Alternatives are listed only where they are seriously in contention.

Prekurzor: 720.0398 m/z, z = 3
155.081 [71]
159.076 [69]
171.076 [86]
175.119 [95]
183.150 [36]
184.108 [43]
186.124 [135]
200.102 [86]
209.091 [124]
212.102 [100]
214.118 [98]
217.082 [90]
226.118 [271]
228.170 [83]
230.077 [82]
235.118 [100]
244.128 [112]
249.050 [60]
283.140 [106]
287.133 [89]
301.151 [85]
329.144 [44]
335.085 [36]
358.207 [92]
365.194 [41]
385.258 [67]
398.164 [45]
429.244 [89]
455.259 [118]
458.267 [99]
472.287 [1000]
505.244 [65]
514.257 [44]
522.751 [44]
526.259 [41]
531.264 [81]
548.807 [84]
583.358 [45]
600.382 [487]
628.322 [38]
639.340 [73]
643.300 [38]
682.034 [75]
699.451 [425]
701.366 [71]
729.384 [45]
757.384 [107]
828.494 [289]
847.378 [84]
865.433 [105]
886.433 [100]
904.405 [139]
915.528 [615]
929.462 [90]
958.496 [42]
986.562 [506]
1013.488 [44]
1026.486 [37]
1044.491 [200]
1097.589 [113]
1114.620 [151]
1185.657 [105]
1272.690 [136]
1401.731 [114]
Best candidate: DKGKDNVESAQASEVKPLRS - almost certain
Modifications: none
Calculated mass: 2157.1026 Da
Precursor error: -2.3 ppm
Share of listed intensity explained: 79%
Backbone bonds with an ion: 13 of 19
Source protein: Cadherin-17 (CDH17, Q12864)
Location: 813-832
Neutral mass: 2157.098 Da
Residues the ladder does not order: D1-K2, D5-V7, P17-S20
Annotation: 159.076 int. SA; 186.124 int. KG; 200.102 int. AQ; 214.118 int. NV; 217.082 int. ES; 226.118 b2-H2O; 228.170 int. VK; 230.077 int. DN; 244.128 b2; 283.140 b3-H2O; 287.133 int. SAQ; 301.151 b3; 329.144 int. DNV; 358.207 y3-NH3; 429.244 b4; 455.259 y4-NH3; 458.267 y8 2+; 472.287 y4; 522.751 b10 2+; 526.259 b5-H2O; 548.807 y10-H2O 2+; 583.358 y5-NH3; 600.382 y5; 699.451 y6; 701.366 y13 2+; 729.384 a7; 757.384 b7; 828.494 y7; 865.433 y16 2+; 886.433 b8; 915.528 y8; 986.562 y9; 1026.486 b10-H2O; 1044.491 b10; 1097.589 y10-NH3; 1114.620 y10; 1185.657 y11; 1272.690 y12; 1401.731 y13

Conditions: The sample was taken from Homo sapiens. Sample conditions: material: colon mucosa biopsy; clinical group: rheumatoid arthritis, gastrointestinal healthy; method: label-free LC-MS/MS, Q Exactive Plus, positive DDA. Method used for fragmentation: HCD.